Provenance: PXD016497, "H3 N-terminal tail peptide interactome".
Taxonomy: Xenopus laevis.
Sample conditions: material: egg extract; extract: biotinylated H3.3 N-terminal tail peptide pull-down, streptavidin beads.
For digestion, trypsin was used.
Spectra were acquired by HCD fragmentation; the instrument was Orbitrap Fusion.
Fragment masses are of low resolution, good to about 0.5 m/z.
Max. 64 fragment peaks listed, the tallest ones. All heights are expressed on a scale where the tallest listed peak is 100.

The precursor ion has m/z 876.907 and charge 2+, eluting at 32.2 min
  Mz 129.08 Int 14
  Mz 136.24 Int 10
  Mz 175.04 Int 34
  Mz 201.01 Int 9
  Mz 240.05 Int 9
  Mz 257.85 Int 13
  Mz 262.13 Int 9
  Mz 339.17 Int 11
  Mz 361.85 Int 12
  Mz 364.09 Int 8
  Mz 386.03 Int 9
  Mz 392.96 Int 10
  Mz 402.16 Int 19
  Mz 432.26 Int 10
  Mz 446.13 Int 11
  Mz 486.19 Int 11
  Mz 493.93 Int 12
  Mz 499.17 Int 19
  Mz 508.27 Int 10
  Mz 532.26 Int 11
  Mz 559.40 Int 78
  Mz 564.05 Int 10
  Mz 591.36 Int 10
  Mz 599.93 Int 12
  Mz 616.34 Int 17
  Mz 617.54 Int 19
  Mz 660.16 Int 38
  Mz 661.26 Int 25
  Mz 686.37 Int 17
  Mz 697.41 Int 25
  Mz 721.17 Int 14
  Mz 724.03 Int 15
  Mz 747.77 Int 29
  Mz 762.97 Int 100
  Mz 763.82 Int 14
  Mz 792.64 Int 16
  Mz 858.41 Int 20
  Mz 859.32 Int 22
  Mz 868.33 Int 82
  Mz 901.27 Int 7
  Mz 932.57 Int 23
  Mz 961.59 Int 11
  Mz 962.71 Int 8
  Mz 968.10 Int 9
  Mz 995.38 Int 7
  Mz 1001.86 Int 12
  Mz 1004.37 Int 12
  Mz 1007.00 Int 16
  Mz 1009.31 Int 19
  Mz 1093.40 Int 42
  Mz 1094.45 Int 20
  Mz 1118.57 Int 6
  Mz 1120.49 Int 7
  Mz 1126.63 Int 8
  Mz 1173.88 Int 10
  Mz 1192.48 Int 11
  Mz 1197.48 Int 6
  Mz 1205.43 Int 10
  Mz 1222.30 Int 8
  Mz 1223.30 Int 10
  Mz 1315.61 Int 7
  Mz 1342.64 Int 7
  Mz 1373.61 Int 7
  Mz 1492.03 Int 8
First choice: [Acetyl]-ADYEDRVSDEEKVR (very high, 99%)
Chemical formula: C72H113N21O30
Explained intensity: 37%
Bond coverage: 8 of 13
Protein: F-actin-capping protein subunit alpha (capza1.L, A0A1L8HF09)
Location: 2-15
Residues whose order the peaks leave open: A1-D2, Y3-D5, S8-D9, K12-V13
Assigned peaks: y12++ = 762.97, y9++ = 559.40, b9 = 1093.40, y5 = 660.16, y1 = 175.04, b9 13C = 1094.45, y3 = 402.16, y8 = 961.59, b7++ = 446.13, immonium Y = 136.24, b10-NH3 = 1205.43, a2 = 201.01, y8 13C = 962.71, b10 = 1222.30, a3 = 364.09